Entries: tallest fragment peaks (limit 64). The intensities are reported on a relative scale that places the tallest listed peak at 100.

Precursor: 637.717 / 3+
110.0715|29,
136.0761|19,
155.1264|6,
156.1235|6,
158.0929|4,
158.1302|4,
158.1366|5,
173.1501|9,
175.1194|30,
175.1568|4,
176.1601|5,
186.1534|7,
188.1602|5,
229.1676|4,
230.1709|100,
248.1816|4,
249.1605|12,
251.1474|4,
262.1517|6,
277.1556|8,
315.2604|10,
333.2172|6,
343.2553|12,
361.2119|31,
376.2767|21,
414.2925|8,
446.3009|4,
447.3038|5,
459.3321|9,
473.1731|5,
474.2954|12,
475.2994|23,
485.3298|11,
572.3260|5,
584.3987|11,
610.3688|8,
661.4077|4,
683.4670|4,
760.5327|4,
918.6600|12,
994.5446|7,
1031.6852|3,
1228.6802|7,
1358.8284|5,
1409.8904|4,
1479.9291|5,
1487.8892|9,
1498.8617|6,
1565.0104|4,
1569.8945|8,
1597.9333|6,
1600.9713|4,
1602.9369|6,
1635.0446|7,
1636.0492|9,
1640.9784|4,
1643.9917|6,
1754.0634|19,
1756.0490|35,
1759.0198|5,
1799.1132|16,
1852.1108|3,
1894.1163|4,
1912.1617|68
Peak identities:
| m/z | ion |
|---|---|
| 110.0715 | imm H |
| 158.0929 | y1-NH3 |
| 175.1194 | y1 |
| 230.1709 | tag ion |
| 315.2604 | a1 |
| 343.2553 | b1 |
| 414.2925 | b2 |
| 485.3298 | b3 |
| 584.3987 | b4 |
| 683.4670 | b5 |
| 1228.6802 | y8 |
| 1358.8284 | b9 |
Suggested sequence: (tmt)-LAAVVSAC(cam)K(tmt)QLHR (almost certain)
Modified residues: a TMT 6/10/11-plex tag on the N-terminus, carbamidomethylation on C8 and a TMT 6/10/11-plex tag on K9; Formula: C78[13C]8H149N23[15N]2O21S; Calculated mass: 1910.1290 Da; Intensity explained: 32%; Bonds covered: 7 of 12; Protein match: DNA-dependent protein kinase catalytic subunit (PRKDC, P78527); Residues: 1448-1460; Species: Homo sapiens; Order not shown by the fragments: S6-K9, Q10-H12

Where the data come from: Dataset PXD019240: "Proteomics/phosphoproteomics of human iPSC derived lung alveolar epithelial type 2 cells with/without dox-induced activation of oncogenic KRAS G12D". The sample was obtained from Homo sapiens. The sample: strain: iPSC line with NKX2-1 GFP and SFTPC tdTomato reporters; material: iPSC-derived alveolar epithelial type 2 cells; genotype: doxycycline-inducible KRAS G12D in AAVS1; extract: whole proteome; tmt mix: doxycycline vs vehicle. Proteins were proteolysed with trypsin. Run on Q Exactive HF-X. These are deconvoluted peaks, so an ion of higher charge, the precursor included, can appear at its 1+ m/z.